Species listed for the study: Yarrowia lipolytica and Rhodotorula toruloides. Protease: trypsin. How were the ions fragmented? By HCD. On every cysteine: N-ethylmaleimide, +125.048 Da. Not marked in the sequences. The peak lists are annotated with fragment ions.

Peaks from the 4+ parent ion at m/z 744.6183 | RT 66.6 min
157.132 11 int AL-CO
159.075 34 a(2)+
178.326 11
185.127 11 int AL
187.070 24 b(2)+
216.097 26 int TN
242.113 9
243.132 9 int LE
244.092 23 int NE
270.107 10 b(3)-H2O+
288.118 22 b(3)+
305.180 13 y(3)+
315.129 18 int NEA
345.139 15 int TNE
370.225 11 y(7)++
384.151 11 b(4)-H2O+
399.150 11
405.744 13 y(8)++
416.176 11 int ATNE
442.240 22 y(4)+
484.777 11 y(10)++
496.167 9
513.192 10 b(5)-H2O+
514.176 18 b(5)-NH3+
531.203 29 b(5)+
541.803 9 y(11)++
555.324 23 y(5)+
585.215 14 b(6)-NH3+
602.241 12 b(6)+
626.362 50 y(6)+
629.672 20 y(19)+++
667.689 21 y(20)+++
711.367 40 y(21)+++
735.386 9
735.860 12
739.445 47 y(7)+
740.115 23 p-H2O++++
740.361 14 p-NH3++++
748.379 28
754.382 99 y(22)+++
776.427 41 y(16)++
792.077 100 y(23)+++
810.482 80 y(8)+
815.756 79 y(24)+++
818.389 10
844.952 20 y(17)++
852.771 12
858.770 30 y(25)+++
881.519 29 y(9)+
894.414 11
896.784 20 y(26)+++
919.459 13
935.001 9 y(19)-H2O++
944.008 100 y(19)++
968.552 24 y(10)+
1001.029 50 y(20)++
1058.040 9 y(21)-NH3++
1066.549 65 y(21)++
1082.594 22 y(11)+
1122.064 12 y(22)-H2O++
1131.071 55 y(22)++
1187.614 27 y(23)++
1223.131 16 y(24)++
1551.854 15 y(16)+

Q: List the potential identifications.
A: DATNEALEMNPTHPTSLANSAALALHTGK
Probability correct: 0.99

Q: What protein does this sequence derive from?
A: BY PROTMAP: gi|342321061|gb|EGU12999.1| Proteophosphoglycan ppg4 [Rhodotorula glutinis ATCC 204091] (FGENESH: predicted gene_5.580, A0A0K3CBP0, Rhodotorula toruloides), residues 588 to 616 (not unique: other genes encoding it, 2).